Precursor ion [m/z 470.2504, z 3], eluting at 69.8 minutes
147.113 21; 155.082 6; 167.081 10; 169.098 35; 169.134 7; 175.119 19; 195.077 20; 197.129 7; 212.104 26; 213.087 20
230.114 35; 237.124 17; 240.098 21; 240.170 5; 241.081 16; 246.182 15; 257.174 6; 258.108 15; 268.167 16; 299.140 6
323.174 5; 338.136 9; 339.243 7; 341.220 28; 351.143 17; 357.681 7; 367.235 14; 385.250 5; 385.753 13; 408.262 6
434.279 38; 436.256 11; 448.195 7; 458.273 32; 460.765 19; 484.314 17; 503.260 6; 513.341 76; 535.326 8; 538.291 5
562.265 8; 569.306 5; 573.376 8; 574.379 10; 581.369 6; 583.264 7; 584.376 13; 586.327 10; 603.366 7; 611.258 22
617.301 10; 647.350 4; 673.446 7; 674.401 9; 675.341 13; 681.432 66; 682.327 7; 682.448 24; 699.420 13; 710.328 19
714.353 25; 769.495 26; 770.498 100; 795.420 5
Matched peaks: 175.12 y1, 351.14 b3, 448.20 b4, 458.27 y4, 569.31 y5-NH3, 583.26 a5, 586.33 y5, 611.26 b5, 699.42 y6, 710.33 b6
Top hit: RGDPYVIQPSVR and a sodium ion in place of a proton (+21.982 Da), position not fixed by the fragments
Probability correct: 40%

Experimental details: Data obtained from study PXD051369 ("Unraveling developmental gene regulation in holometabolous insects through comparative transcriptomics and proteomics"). The sample was sourced from Bombyx mori. The protein sample was treated with trypsin for digestion. Data were collected with HCD fragmentation on Orbitrap Exploris 480.